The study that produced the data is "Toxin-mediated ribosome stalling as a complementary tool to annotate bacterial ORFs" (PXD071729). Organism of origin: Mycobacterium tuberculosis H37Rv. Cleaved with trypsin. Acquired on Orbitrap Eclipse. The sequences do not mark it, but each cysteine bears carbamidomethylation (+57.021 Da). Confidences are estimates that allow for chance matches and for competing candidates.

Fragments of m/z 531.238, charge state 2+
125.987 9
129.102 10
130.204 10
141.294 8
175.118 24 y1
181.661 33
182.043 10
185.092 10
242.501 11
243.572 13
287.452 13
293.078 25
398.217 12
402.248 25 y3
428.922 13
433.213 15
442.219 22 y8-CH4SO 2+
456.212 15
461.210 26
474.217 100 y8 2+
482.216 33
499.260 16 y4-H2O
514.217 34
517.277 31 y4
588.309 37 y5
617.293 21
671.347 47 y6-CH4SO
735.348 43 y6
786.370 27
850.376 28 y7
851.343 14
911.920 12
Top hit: NPDM(ox)ADQVR (confident, 99%)
Modifications: oxidation on M4; Molecular formula: C41H68N14O17S; Theoretical neutral mass: 1060.4608 Da; Bonds covered: 7 of 8; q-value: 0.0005; Protein match: Methyltransferase domain-containing protein (Rv2675c, I6Y1G8); Protein positions: 211-219; Protein's organism: Mycobacterium tuberculosis; Measured neutral mass: 1060.461 Da; Order not fixed by the main ion series: Q7-V8